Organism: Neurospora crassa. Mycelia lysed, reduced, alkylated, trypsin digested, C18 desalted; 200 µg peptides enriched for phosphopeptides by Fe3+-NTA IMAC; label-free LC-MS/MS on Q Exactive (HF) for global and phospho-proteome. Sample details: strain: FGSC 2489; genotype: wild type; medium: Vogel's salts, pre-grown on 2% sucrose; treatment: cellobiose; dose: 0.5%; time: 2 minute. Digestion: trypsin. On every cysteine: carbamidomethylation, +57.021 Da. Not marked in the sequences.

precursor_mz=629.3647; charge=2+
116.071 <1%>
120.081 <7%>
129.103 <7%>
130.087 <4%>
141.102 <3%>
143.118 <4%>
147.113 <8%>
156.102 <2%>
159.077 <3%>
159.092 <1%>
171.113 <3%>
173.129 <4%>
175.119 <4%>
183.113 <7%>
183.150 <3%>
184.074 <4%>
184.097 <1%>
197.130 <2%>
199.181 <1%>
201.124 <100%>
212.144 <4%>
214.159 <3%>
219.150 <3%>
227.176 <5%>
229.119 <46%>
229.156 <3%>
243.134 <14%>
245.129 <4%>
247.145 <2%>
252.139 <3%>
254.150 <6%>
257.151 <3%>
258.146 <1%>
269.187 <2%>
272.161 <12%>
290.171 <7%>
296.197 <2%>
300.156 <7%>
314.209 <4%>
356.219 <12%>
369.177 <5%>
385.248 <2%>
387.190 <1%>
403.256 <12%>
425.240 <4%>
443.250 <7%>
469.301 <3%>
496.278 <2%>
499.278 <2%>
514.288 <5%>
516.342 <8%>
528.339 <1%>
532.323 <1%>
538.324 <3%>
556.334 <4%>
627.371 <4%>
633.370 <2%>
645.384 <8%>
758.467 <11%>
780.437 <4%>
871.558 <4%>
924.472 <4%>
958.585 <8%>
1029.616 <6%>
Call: DLASLLEILE(me)K
Probability correct: 0.90
Next best: nothing close
PTMs: methylation on E10
Monoisotopic mass: 1256.7228 Da
Precursor error: -6.3 ppm
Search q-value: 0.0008
Observed mass: 1256.715 Da
Order taken from the database: D1-L2
Annotation: y1-H2O at 129.10; y1-NH3 at 130.09; y1 at 147.11; int AS at 159.08; int LL-CO at 199.18; a2 at 201.12; int LL at 227.18; b2 at 229.12; int LE(me)-CO at 229.16; int LE at 243.13; int LE(me) at 257.15; a3 at 272.16; y2 at 290.17; int SLL-H2O at 296.20; b3 at 300.16; int SLL at 314.21; int LLE at 356.22; b4-H2O at 369.18; y3-H2O at 385.25; b4 at 387.19; y3 at 403.26; int SLLE at 443.25; int LLEI at 469.30; int EILE(me) at 499.28; y4 at 516.34; y5-H2O at 627.37; y5 at 645.38; y6 at 758.47; y7 at 871.56; y8 at 958.59; y9 at 1029.62